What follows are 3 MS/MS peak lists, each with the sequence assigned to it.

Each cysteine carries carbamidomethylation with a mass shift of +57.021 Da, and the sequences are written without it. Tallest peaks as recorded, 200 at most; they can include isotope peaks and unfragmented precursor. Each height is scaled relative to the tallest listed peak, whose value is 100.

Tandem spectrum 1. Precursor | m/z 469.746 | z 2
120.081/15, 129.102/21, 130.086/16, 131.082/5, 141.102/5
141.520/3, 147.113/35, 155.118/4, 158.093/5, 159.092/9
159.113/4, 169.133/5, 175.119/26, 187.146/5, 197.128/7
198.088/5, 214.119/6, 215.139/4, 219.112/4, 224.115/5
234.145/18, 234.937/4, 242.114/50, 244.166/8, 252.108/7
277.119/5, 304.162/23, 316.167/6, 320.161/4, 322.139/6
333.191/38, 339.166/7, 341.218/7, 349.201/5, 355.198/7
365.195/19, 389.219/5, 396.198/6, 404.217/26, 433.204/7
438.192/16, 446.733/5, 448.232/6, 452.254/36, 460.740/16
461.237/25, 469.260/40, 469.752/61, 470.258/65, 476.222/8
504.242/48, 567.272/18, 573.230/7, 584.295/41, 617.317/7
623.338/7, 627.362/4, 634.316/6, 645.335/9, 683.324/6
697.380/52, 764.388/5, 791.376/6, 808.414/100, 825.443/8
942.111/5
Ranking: {"[Acetyl]-AQINHWK": "98%"}
Backbone bonds with an ion: 5 of 6
Protein's organism: Trichoplusia ni
Matched peaks:
y1 147.113
y2 333.191
y4 584.295
y5 697.380
y6 825.443
b2 242.114
b3 355.198
y1-H2O 129.102
y1-NH3 130.086
y2-NH3 316.167
y4-NH3 567.272
y6-NH3 808.414
a2 214.119
precursor-H2O(2+) 460.740
precursor-NH3(2+) 461.237
int(NH-CO) 224.115
int(NH) 252.108
int(INH) 365.195
int(NHW) 438.192
imm W 159.092

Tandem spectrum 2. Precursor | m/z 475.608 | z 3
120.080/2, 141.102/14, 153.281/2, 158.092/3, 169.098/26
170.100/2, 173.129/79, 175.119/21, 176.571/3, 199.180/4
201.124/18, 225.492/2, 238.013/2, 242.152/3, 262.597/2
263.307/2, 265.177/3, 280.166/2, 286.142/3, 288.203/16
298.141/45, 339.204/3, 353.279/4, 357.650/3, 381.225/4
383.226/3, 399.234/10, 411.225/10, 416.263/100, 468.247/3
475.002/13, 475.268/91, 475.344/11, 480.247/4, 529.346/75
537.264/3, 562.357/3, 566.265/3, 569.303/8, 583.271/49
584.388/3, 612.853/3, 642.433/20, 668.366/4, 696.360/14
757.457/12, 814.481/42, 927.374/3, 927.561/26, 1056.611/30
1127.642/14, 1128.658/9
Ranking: {"SLPAELGDLIQLR": "99%"}
Backbone bonds with an ion: 11 of 12
Matched peaks:
y1 175.119
y2 288.203
y3 416.263
y4 529.346
y4(2+) 265.177
y5 642.433
y6 757.457
y7 814.481
y8 927.561
y9 1056.611
y10 1127.642
y11(2+) 612.853
b2 201.124
b7 668.366
y1-NH3 158.092
y3-NH3 399.234
b3-H2O 280.166
b5-H2O 480.247
a2 173.129
int(PA-CO) 141.102
int(PA) 169.098
int(IQ) 242.152
int(LGD) 286.142
int(PAE) 298.141
int(LPAE) 411.225
int(PAELG) 468.247
int(PAELGD) 583.271
int(PA) iso1 170.100

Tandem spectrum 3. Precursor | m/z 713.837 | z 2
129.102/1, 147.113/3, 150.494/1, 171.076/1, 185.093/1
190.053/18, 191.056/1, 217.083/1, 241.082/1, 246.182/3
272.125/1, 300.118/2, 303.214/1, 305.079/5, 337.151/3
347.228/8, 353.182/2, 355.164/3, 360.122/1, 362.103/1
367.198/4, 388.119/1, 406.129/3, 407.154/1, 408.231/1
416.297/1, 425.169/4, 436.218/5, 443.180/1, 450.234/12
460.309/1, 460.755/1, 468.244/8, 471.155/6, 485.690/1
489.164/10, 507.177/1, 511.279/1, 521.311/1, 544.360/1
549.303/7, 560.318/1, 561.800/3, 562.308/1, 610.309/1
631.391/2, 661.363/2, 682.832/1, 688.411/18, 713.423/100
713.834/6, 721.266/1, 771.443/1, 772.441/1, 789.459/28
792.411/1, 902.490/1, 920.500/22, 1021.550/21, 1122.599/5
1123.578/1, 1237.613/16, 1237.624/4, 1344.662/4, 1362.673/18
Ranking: {"[Acetyl]-M[Oxidation]DTTMTGSQIRK": "99%"}
Backbone bonds with an ion: 11 of 11
Protein's organism: Trichoplusia ni
Matched peaks:
y1 147.113
y2 303.214
y3 416.297
y4 544.360
y5 631.391
y6 688.411
y7 789.459
y8 920.500
y8(2+) 460.755
y9 1021.550
y9(2+) 511.279
y10 1122.599
y10(2+) 561.800
y11 1237.624
b1 190.053
b2 305.079
b3 406.129
b4 507.177
y1-H2O 129.102
y7-H2O 771.443
y7-NH3 772.441
y8-H2O 902.490
y11-H2O(2+) 610.309
b2-CH4SO 241.082
b3-H2O 388.119
b4-CH4SO 443.180
b4-H2O 489.164
precursor(2+) 713.834
int(DT) 217.083
b1 iso1 191.056

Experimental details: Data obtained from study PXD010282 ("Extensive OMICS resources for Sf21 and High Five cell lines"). Species in the dataset: Spodoptera frugiperda and Trichoplusia ni. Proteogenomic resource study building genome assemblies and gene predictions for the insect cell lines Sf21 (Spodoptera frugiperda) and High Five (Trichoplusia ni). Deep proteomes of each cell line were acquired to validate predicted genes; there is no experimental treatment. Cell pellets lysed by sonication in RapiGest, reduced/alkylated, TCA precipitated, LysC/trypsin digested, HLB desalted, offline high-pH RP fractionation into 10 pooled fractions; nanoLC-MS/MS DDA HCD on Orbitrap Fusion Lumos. Enzyme: trypsin. Fragment peaks have been charge-reduced to 1+ wherever their charge could be determined.